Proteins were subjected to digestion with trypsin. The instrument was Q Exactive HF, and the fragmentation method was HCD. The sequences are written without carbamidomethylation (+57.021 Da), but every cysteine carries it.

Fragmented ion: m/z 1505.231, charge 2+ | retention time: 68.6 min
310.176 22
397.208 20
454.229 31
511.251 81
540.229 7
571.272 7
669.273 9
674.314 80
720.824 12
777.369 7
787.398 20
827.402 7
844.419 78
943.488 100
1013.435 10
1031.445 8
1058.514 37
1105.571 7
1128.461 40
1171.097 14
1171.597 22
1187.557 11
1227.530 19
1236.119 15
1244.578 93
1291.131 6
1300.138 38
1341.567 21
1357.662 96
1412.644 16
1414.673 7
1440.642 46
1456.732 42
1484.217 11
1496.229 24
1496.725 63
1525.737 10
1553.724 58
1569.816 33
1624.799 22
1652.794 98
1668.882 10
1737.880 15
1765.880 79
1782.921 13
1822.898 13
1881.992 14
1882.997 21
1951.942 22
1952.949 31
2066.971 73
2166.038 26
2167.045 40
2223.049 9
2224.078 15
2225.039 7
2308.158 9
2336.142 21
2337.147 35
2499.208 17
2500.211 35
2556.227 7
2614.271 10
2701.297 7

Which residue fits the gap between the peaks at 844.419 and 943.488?
A residue mass of 99.068, that of valine (V), matches the observed gap of 99.069.

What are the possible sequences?
(-17.03)-QALDEEMGRDVNVLVLGEDVGLYGGSYK (prob. 99%)

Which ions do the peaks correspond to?
310.176 is y2, 397.208 is y3, 454.229 is y4, 511.251 is y5, 674.314 is y6, 787.398 is y7, 844.419 is y8, 943.488 is y9, 1058.514 is y10, 1187.557 is y11, 1244.578 is y12, 1357.662 is y13, 1456.732 is y14, 1569.816 is y15, 1668.882 is y16, 1782.921 is y17, 1881.992 is y18, 1105.571 is y21²⁺, 1171.097 is y22²⁺, 1300.138 is y24²⁺, 540.229 is b5, 669.273 is b6, 1013.435 is b9, 1128.461 is b10, 1227.530 is b11, 1341.567 is b12, 1440.642 is b13, 1553.724 is b14, 777.369 is b14²⁺, 1652.794 is b15, 1765.880 is b16, 1822.898 is b17, 1951.942 is b18, 2066.971 is b19, 2166.038 is b20, 2223.049 is b21, 2336.142 is b22, 2499.208 is b23, 2556.227 is b24, 1291.131 is y24-H2O²⁺, 1412.644 is a13, 1525.737 is a14, 1624.799 is a15, 1737.880 is a16, 2308.158 is a22, 1496.229 is parent-H2O²⁺, 1496.725 is parent-NH3²⁺, 1171.597 is y22²⁺ 13C, 1882.997 is y18 13C, 1952.949 is b18 13C, 2167.045 is b20 13C, 2337.147 is b22 13C, 2500.211 is b23 13C